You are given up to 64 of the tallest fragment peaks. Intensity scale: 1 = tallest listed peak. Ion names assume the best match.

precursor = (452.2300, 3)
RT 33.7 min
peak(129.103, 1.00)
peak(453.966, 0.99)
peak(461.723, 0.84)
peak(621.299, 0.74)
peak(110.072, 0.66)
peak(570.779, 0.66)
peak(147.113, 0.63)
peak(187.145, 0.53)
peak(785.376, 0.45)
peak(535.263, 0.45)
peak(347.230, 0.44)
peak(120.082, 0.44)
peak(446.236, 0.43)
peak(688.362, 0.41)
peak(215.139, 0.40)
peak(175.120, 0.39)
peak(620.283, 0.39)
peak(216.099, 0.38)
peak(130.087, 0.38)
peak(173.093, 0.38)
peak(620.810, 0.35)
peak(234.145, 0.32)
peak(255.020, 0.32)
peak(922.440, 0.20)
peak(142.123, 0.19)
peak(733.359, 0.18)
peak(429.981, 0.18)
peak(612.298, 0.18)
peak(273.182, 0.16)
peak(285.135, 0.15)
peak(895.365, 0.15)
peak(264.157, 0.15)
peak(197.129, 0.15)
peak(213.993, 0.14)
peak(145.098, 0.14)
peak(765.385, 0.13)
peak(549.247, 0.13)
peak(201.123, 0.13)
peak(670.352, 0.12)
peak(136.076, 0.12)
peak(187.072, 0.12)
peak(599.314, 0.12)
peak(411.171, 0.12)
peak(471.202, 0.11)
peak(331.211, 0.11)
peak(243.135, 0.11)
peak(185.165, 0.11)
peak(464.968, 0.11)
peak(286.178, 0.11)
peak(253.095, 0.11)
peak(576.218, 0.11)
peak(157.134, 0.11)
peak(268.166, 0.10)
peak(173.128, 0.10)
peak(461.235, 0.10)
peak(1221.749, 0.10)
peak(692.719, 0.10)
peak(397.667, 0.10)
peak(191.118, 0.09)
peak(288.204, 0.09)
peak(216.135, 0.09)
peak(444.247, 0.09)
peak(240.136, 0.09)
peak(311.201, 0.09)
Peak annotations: y1 = 147.113, y2 = 234.145, y3 = 347.230, y5 = 599.314, y6 = 670.352, y7 = 785.376, y8 = 922.440, y8²⁺ = 461.723, y9²⁺ = 535.263, y10²⁺ = 570.779, y11²⁺ = 621.299, b2 = 215.139, b3 = 286.178, y1-H2O = 129.103, y1-NH3 = 130.087, y2-H2O = 216.135, y4-H2O = 444.247, y11-H2O²⁺ = 612.298, b2-H2O = 197.129, b3-H2O = 268.166, a2 = 187.145, int TA-CO = 145.098, int TA = 173.093, int LS-CO = 173.128, int N(deam)A = 187.072, int LS = 201.123, int HN(deam) = 253.095, int FH = 285.135, int AFHN(deam) = 471.202, Imm-H = 110.072, Imm-F = 120.082
ID: ITAFHN(deam)AHDLSK
Posterior probability: 99%
Could also be: none found
PTMs: deamidation on N6 | Elemental formula: C60H91N17O19 | Monoisotopic mass: 1353.6677 Da | Intensity explained: 61% | Observed mass: 1353.668 Da | Stretches of unproven order: H8-D9

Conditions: Source species: Homo sapiens. Protein cleavage by trypsin. Fragmentation was done with HCD.